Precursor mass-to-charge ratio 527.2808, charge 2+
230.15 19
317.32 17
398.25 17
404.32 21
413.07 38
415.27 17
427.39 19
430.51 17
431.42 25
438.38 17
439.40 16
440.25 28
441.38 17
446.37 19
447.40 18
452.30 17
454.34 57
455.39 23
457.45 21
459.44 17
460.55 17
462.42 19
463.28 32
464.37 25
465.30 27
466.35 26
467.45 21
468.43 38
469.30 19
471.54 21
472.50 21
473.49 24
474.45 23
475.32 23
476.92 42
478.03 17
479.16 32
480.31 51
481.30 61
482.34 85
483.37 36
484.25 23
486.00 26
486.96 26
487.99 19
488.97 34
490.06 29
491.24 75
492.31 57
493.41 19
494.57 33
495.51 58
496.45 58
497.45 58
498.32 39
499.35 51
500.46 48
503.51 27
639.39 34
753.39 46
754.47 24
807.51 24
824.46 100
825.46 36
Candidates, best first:
- TKANGQHAAR, almost certain
Calculated monoisotopic mass: 1052.5475 Da; Precursor error: -0.5 ppm; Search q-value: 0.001; Neutral mass: 1052.547 Da; Order not shown by the fragments: G5-Q6, A8-R10
Annotated peaks: 317.32 y3 | 454.34 y4 | 639.39 y6 | 753.39 y7 | 824.46 y8 | 413.07 y8^2+ | 476.92 y9^2+ | 230.15 b2 | 415.27 b4 | 398.25 b4-NH3 | 455.39 y4 isotope | 754.47 y7 isotope | 825.46 y8 isotope

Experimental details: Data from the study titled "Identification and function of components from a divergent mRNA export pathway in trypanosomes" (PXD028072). The sample was obtained from Trypanosoma cruzi Dm28c. Conditions of this sample: strain: Dm28c; treatment: pull-down bait TcSub2. The peptides result from digestion with trypsin. Measurements were performed with LTQ Orbitrap XL ETD as the instrument. Expect fragment mass errors of up to 0.5 m/z.